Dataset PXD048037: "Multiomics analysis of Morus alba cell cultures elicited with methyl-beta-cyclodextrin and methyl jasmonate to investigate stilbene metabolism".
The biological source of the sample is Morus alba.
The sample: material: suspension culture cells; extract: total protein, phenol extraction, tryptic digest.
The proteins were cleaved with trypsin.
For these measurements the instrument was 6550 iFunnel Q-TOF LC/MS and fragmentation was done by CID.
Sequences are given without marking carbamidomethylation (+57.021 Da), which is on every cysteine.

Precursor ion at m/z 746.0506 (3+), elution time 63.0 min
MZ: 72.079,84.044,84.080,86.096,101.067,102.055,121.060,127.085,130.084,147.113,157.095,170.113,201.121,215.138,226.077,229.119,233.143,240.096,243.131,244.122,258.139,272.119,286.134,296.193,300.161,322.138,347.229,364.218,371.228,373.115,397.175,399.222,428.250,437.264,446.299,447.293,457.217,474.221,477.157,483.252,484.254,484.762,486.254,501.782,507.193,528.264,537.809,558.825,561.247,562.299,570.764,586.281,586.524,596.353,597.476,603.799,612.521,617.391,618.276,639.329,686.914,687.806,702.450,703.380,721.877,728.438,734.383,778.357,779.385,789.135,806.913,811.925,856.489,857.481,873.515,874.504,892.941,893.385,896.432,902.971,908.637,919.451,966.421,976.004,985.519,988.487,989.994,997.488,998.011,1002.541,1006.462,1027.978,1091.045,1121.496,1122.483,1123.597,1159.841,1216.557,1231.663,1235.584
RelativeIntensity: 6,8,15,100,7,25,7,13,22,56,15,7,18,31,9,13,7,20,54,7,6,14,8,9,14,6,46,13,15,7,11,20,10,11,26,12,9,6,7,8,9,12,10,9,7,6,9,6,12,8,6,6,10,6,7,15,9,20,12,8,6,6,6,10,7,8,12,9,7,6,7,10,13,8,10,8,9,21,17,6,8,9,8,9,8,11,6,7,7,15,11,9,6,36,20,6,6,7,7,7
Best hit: LEGVESYDIDIEQQK[Carbamyl]VTVK
ID confidence: 90%
Modifications: carbamylation on K15
Elemental formula: C97H158N24O36
Calculated monoisotopic mass: 2235.1271 Da
Intensity explained: 55%
Bond coverage: 14 of 18
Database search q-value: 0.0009
Measured neutral mass: 2235.130 Da
Stretches of unproven order: L1-E2, S6-Y7, T17-V18
Ions assigned: y1 at 147.113; y3 at 347.229; y4 at 446.299; y5 at 617.391; y7 at 873.515; y7++ at 437.264; y8 at 1002.541; y8++ at 501.782; y15++ at 919.451; y17++ at 997.488; b2 at 243.131; b3 at 300.161; b4 at 399.222; b5 at 528.264; b7 at 778.357; b8 at 893.385; b9 at 1006.462; b10 at 1121.496; y1-NH3 at 130.084; y6-NH3 at 728.438; y7-NH3 at 856.489; y7-H2O++ at 428.250; y8-NH3 at 985.519; y17-H2O++ at 988.487; b11-H2O at 1216.557; a2 at 215.138; a4 at 371.228; int GV at 157.095; int VT at 201.121; int VE at 229.119; imm. V at 72.079; imm. E-H2O at 84.044; imm. K-NH3 at 84.080; imm. L/I at 86.096; imm. E at 102.055